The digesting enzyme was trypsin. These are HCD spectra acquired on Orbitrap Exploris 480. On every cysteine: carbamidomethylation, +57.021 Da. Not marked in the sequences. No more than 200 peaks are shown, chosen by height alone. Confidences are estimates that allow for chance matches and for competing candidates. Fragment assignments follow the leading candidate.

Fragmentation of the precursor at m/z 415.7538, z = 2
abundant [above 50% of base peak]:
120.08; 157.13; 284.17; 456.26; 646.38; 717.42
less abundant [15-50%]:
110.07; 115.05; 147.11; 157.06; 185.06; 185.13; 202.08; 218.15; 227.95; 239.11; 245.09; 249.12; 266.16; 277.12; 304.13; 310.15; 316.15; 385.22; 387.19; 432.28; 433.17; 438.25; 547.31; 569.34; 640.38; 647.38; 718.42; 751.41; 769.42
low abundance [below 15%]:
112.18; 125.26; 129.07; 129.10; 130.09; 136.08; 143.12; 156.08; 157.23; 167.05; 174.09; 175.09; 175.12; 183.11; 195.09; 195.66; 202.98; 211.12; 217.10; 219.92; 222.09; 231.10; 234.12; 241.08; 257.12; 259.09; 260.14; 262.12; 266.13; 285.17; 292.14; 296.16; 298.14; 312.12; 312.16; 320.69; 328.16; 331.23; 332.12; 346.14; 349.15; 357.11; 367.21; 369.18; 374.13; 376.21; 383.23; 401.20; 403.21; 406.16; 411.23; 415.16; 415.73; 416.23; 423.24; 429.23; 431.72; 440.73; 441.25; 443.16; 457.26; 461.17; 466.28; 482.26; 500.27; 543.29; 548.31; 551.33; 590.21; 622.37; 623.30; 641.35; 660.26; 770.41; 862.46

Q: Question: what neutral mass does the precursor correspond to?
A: Mass (neutral) 829.493 Da, computed as (m/z − 1.00728) × 2.

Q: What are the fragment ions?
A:
- 129.10: y(1)-H2O
- 130.09: y(1)-NH3
- 147.11: y(1)
- 157.13: a(2)
- 185.13: b(2)
- 218.15: y(2)
- 298.14: internal-VDT-H2O
- 316.15: internal-VDT
- 331.23: y(3)
- 387.19: internal-AVDT
- 429.23: internal-VDTI
- 432.28: y(4)
- 482.26: b(5)-H2O
- 500.27: b(5)
- 547.31: y(5)
- 548.31: y(5) 13C
- 646.38: y(6)
- 647.38: y(6) 13C
- 717.42: y(7)
- 718.42: y(7) 13C

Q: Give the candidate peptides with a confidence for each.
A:
* LAVDTIAK [99%]
Apparently also in the isolation window: SNFEEALATHK (3+, m/z 416.21): b(2) 202.08, y(2) 284.17, b(3) 349.15, y(3) 385.22, y(4) 456.26, y(5) 569.34, y(6) 640.38, y(7) 769.42